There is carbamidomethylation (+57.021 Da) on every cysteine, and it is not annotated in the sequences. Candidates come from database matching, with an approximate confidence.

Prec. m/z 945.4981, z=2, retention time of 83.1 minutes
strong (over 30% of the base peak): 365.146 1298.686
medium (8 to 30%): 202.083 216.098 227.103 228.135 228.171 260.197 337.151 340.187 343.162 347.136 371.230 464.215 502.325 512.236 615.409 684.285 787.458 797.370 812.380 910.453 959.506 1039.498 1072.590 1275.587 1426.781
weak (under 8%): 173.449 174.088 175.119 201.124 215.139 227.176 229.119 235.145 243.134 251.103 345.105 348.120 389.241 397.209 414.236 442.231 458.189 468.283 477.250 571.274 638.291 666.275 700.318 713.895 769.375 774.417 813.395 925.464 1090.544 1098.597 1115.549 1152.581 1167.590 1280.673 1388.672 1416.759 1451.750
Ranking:
#1 NSYVKPEIGDGDILEIK (confidence 99%)
Formula: C84H136N20O29
Calculated monoisotopic mass: 1888.9782 Da
Mass error: +1.8 ppm
Share of listed intensity explained: 71%
Protein: DNA mismatch repair protein MutS (mutS, Q8RFK2)
Position in protein: 588-604
Protein's organism: Fusobacterium nucleatum
Residues the ladder does not order: N1-S2, P6-E7, G9-D10, G11-D12, I16-K17
Labelled peaks: 174.088: a2; 201.124: internal DI-CO; 202.083: b2; 215.139: internal EI-CO; 227.103: internal PE; 227.176: internal IL; 228.171: internal VK; 229.119: internal DI; 243.134: internal EI; 251.103: internal SY; 260.197: y2; 337.151: a3; 340.187: internal PEI; 343.162: internal IGDG; 345.105: internal GDGD; 347.136: b3-H2O; 348.120: b3-NH3; 365.146: b3; 371.230: y3-H2O; 389.241: y3; 397.209: internal PEIG; 464.215: b4; 468.283: internal KPEI; 502.325: y4; 512.236: internal PEIGD; 615.409: y5; 638.291: b12^2+; 713.895: y13^2+; 787.458: y7; 959.506: y9; 1072.590: y10; 1275.587: b12; 1280.673: y12-H2O; 1298.686: y12; 1388.672: b13; 1426.781: y13

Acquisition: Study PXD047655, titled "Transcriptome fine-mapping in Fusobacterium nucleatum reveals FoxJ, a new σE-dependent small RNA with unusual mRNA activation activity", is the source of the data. In terms of species, the sample is from Fusobacterium nucleatum subsp. nucleatum ATCC 23726. Sample conditions: strain: ATCC 23726; material: cells; genome: NZ_CP028109.1. Enzyme used for proteolysis: trypsin. Spectra from Orbitrap Fusion, fragmentation method HCD.